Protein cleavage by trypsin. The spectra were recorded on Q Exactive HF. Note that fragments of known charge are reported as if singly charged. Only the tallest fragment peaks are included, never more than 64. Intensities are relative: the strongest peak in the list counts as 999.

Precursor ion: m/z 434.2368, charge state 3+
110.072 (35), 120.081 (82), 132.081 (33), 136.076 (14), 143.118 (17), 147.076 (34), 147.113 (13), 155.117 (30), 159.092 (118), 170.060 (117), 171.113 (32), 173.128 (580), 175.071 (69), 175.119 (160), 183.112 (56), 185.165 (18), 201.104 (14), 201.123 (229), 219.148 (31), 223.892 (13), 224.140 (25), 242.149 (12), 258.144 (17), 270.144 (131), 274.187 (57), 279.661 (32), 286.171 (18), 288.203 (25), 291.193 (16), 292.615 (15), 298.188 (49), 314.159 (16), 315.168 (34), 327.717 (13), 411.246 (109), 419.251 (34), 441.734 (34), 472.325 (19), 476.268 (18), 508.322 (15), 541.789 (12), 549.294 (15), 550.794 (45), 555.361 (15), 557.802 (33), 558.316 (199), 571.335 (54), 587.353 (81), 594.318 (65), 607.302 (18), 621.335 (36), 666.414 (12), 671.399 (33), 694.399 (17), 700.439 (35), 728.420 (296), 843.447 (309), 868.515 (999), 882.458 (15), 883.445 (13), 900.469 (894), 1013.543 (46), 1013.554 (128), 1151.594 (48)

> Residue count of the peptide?
Number of residues: 12.

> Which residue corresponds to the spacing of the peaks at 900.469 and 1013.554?
For a gap of 113.085, the match is leucine or isoleucine (L/I), with residue mass 113.084.

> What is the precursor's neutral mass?
1299.689 Da [(m/z − 1.00728) × 3].

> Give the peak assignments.
175.119 [y1 +R] | 274.187 [y2 +V] | 411.246 [y3 +H] | 558.316 [y4 +F] | 279.661 [y4++] | 671.399 [y5 +L] | 728.420 [y6 +G] | 843.447 [y7 +N(deam)] | 900.469 [y8 +G] | 1013.554 [y9 +L] | 550.794 [y10++ +S] | 594.318 [y11++ +S] | 201.123 [b2 +IS] | 883.445 [y8-NH3] | 541.789 [y10-H2O++] | 183.112 [b2-H2O] | 270.144 [b3-H2O] | 173.128 [a2] | 143.118 [int LG-CO] | 147.076 [int SS-CO] | 171.113 [int LG] | 175.071 [int SS] | 258.144 [int SLG] | 110.072 [imm(H)] | 120.081 [imm(F)]

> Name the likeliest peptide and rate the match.
ISSLGN(deam)GLFHVR - very high